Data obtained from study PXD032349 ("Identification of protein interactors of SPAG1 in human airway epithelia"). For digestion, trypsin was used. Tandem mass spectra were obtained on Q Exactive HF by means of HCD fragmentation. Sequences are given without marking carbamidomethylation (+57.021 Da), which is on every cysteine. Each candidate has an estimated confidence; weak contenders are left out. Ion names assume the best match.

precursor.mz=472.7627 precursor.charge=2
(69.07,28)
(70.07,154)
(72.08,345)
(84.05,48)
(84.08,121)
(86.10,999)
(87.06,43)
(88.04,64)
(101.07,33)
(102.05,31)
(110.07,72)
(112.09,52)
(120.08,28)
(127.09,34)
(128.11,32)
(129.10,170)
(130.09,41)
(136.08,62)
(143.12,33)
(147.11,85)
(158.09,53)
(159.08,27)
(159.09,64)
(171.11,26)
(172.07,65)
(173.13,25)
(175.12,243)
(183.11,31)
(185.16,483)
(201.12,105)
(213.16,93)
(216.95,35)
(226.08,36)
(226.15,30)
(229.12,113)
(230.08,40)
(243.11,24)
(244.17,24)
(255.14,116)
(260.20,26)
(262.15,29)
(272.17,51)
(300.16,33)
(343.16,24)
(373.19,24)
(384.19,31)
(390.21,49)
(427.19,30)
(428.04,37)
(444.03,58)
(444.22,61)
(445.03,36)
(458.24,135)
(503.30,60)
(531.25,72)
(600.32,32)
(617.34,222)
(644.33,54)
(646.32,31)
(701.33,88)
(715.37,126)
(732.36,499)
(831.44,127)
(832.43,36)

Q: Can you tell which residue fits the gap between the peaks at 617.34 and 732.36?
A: The gap is 115.02, which matches aspartate (D), residue mass 115.03.

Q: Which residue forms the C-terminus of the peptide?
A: Arginine, R.

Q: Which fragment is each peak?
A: 175.12 (y1 +R); 262.15 (y2 +S); 390.21 (y3 +Q); 503.30 (y4 +L); 617.34 (y5 +N); 732.36 (y6 +D); 831.44 (y7 +V); 213.16 (b2 +IV); 158.09 (y1-NH3); 373.19 (y3-NH3); 600.32 (y5-NH3); 185.16 (a2); 230.08 (internal DN); 343.16 (internal DNL); 72.08 (imm V); 84.05 (imm Q-NH3); 86.10 (imm L/I); 87.06 (imm N); 88.04 (imm D); 101.07 (imm Q); 112.09 (imm R-NH3)

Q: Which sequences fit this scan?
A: IVDNLQSR [0.99]